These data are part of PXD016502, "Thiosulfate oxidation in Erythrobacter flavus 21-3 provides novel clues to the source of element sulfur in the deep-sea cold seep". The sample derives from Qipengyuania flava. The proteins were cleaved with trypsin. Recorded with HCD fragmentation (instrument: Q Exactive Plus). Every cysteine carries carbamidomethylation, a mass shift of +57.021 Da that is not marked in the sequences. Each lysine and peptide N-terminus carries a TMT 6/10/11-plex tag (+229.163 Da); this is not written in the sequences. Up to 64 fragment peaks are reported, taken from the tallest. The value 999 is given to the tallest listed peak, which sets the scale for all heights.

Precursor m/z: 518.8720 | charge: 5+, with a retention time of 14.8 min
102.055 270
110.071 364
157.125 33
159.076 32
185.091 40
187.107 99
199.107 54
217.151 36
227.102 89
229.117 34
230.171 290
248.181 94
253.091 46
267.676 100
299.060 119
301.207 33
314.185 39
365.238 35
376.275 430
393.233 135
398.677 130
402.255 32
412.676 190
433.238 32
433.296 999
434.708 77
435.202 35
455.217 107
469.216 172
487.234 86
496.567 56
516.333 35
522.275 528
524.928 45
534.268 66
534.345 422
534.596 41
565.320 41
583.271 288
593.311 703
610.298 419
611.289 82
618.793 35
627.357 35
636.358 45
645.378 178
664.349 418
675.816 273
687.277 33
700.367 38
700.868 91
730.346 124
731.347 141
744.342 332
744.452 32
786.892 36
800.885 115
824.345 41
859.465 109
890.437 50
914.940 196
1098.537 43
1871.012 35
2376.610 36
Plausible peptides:
  YEAAPEAHHDHLIDVETGK (99%)
Modifications: only the fixed ones
Elemental formula: C109[13C]8H178N28[15N]2O36
Mass error: +0.3 ppm
Share of listed intensity explained: 74%
Cleavages seen: 13 of 18
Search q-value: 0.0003
Protein's organism: Qipengyuania flava
Order not fixed by the main ion series: P5-E6, A7-H8, H9-D10, I13-D14, V15-E16
Explained peaks: 102.06 = imm(E); 110.07 = imm(H); 159.08 = int(TG); 199.11 = int(PE-CO); 217.15 = y2++; 227.10 = int(PE); 229.12 = int(ID); 230.17 = intact tag; 253.09 = int(HD); 267.68 = y3++; 365.24 = a1; 376.28 = y1; 393.23 = b1; 433.30 = y2; 496.57 = b11+++; 516.33 = y3-H2O; 522.28 = b2; 534.35 = y3; 565.32 = a3; 593.31 = b3; 610.30 = b14+++; 636.36 = a4; 645.38 = y4-H2O; 664.35 = b4; 675.82 = b10++; 744.34 = b11++; 744.45 = y5-H2O; 800.89 = b12++; 859.47 = y6-H2O; 890.44 = b6; 914.94 = b14++; 1098.54 = b8